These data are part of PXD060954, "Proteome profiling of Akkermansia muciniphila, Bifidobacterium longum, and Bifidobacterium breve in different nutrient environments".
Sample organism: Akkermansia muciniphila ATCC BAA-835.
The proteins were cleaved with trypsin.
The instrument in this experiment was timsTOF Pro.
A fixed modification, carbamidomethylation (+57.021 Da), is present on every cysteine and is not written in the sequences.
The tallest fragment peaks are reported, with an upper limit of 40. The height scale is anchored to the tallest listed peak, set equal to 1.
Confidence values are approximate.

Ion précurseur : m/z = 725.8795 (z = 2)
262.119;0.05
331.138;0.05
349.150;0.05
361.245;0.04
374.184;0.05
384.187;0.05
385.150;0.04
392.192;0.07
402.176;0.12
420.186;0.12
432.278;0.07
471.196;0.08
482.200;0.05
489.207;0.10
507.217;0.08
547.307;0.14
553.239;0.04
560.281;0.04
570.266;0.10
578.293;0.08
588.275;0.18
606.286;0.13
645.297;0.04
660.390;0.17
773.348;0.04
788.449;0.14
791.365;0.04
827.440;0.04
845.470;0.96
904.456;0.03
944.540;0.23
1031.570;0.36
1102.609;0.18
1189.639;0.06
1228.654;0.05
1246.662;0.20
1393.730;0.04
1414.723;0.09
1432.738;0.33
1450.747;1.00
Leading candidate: GFGSASVGQIDALTK (99%)
PTMs: none
Theoretical neutral mass: 1449.7464 Da
Intensity explained: 84%
Bond coverage: 12 of 14
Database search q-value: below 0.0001
Protein match: Aspartate--tRNA(Asp/Asn) ligase (aspS, B2UKU7)
Protein's organism: Akkermansia muciniphila
Measured neutral mass: 1449.744 Da
Order not fixed by the main ion series: L13-K15
Fragment assignments:
262.119;0.05 = b3
331.138;0.05 = b4-H2O
349.150;0.05 = b4
361.245;0.04 = y3
374.184;0.05 = n/a
384.187;0.05 = n/a
385.150;0.04 = n/a
392.192;0.07 = a5
402.176;0.12 = b5-H2O
420.186;0.12 = b5
432.278;0.07 = y4
471.196;0.08 = n/a
482.200;0.05 = n/a
489.207;0.10 = b6-H2O
507.217;0.08 = b6
547.307;0.14 = y5
553.239;0.04 = n/a
560.281;0.04 = n/a
570.266;0.10 = n/a
578.293;0.08 = a7
588.275;0.18 = b7-H2O
606.286;0.13 = b7
645.297;0.04 = b8-H2O
660.390;0.17 = y6
773.348;0.04 = b9-H2O
788.449;0.14 = y7
791.365;0.04 = b9
827.440;0.04 = n/a
845.470;0.96 = y8
904.456;0.03 = b10
944.540;0.23 = y9
1031.570;0.36 = y10
1102.609;0.18 = y11
1189.639;0.06 = y12
1228.654;0.05 = y13-H2O
1246.662;0.20 = y13
1393.730;0.04 = y14
1414.723;0.09 = n/a
1432.738;0.33 = n/a
1450.747;1.00 = precursor